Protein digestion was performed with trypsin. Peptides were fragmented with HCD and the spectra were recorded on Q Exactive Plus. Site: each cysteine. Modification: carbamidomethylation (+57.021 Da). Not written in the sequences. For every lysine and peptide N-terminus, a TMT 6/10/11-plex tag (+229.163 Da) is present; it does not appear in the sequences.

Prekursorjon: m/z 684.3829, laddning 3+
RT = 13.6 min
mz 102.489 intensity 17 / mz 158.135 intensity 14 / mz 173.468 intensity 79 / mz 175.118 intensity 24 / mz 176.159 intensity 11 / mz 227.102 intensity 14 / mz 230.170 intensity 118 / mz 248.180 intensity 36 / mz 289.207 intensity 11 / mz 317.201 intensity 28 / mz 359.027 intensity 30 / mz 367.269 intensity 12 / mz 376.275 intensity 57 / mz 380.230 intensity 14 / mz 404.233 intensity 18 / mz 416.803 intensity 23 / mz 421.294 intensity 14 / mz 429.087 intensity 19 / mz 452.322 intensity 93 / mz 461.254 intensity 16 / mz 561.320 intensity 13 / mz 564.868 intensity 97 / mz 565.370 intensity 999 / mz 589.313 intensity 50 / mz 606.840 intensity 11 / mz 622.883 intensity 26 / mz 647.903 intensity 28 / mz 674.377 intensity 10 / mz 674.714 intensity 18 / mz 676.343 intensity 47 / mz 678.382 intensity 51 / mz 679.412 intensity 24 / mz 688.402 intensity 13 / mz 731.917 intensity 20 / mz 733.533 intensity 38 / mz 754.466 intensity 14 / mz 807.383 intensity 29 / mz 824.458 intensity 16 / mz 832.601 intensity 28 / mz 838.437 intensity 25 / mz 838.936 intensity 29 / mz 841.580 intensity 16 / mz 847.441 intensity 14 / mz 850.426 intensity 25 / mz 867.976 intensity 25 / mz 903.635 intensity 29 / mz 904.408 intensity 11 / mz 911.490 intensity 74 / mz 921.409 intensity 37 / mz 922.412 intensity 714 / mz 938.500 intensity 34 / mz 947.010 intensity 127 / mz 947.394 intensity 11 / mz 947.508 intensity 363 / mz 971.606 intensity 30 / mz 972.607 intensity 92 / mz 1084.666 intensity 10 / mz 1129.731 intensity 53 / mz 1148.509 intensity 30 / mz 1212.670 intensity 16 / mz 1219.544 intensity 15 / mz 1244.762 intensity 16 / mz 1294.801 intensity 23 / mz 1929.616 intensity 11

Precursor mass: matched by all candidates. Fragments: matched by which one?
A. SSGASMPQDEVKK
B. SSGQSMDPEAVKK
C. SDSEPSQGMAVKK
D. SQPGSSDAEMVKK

B (SSGQSMDPEAVKK).

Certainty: very high
Peak assignments: y1+ = 376.28; y2+ = 733.53; y2++ = 367.27; y3+ = 832.60; y3++ = 416.80; y4+ = 903.64; y4++ = 452.32; y6+ = 1129.73; y6++ = 565.37; y7+ = 1244.76; y7++ = 622.88; y8++ = 688.40; y9++ = 731.92; y11++ = 824.46; y12++ = 867.98; b1+ = 317.20; b2+ = 404.23; b3+ = 461.25; b4+ = 589.31; b5+ = 676.34; b6+ = 807.38; b7+ = 922.41; b9+ = 1148.51; b10+ = 1219.54; b12++ = 838.44; b7-H2O+ = 904.41; a1+ = 289.21; a4+ = 561.32; precursor-H2O+++ = 678.38; internal PE = 227.10; internal PEAVK = 754.47; cleaved tag = 230.17; b12++ isotope = 838.94